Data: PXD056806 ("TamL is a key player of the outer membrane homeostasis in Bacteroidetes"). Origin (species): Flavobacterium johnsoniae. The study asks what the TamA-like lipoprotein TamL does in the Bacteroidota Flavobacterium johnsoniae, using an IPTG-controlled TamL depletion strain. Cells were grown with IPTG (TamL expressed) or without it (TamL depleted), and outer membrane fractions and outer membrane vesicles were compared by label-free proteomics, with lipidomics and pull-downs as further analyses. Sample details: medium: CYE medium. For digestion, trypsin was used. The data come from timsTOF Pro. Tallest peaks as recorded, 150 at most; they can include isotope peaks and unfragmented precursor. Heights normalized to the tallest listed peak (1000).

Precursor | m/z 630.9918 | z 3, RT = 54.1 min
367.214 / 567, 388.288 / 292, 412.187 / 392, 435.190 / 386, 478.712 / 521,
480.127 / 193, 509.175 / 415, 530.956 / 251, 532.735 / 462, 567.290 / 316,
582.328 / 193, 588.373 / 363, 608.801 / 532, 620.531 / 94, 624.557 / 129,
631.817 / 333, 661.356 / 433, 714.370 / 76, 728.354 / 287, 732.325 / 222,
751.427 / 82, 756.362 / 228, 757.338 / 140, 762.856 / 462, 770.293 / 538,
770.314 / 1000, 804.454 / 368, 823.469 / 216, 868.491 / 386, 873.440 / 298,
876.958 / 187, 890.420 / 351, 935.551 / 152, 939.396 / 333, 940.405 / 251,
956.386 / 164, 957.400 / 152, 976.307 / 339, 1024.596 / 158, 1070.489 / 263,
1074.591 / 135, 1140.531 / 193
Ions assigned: 388.288: y3+ | 588.373: y5+ | 751.427: y6+ | 935.551: y8+ | 770.314: b6+ | 435.190: b7++ | 478.712: b8++ | 1140.531: b10+ | 367.214: y6-H2O++ | 804.454: y7-H2O+ | 939.396: b8-NH3+ | 940.405: b8-NH3+ isotope
Possible peptides:
1) GYRDYDVSLAYEAIKK - fairly high
Mods: none
Theoretical neutral mass: 1889.9523 Da
Error: +0.7 ppm
Share of listed intensity explained: 35%
Bond coverage: 6 of 15
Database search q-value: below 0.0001
Source protein: Alpha-1,2-mannosidase, putative (SAMN05444388_12124, A0A1M5VYT1)
Order not shown by the fragments: G1-D6, L9-A10, E12-A13, I14-K16